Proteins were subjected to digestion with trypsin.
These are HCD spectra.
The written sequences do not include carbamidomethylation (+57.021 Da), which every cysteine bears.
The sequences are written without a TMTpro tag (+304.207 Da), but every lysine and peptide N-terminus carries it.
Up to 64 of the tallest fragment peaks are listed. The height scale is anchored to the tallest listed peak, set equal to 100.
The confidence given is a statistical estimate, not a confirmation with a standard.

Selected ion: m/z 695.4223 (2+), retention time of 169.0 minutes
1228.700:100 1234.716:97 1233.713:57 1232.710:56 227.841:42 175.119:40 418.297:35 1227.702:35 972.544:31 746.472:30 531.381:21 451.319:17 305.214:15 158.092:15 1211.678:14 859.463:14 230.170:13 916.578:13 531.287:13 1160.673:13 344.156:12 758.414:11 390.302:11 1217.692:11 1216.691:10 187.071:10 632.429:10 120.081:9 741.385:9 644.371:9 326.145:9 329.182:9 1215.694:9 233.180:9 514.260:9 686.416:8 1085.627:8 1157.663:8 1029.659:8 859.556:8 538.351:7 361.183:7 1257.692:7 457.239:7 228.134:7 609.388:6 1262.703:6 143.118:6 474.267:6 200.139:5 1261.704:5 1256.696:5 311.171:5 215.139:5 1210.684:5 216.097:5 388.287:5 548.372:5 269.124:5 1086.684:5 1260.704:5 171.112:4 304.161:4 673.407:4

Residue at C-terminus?
Residue: arginine (R).

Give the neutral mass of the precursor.
From (m/z − 1.00728) × 2 we get 1388.830 Da.

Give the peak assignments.
175.119	y1
304.161	y2
361.183	y3
474.267	y4
531.287	y5
644.371	y6
758.414	y7
859.463	y8
972.544	y9
418.297	b1
531.381	b2
632.429	b3
746.472	b4
859.556	b5
916.578	b6
1029.659	b7
1086.684	b8
158.092	y1-NH3
344.156	y3-NH3
457.239	y4-NH3
514.260	y5-NH3
741.385	y7-NH3
390.302	a1
686.416	precursor-H2O^2
228.134	int(GLG)
311.171	int(LTN-H2O)
329.182	int(LTN)
305.214	intact tag

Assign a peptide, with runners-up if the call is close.
LLTNLGLGER - 99%

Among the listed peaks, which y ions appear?
y1, y2, y3, y4, y5, y6, y7, y8 and y9.

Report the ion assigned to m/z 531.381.
That's b2 at m/z 531.381, in other words the first 2 residues (LL), charge 1+.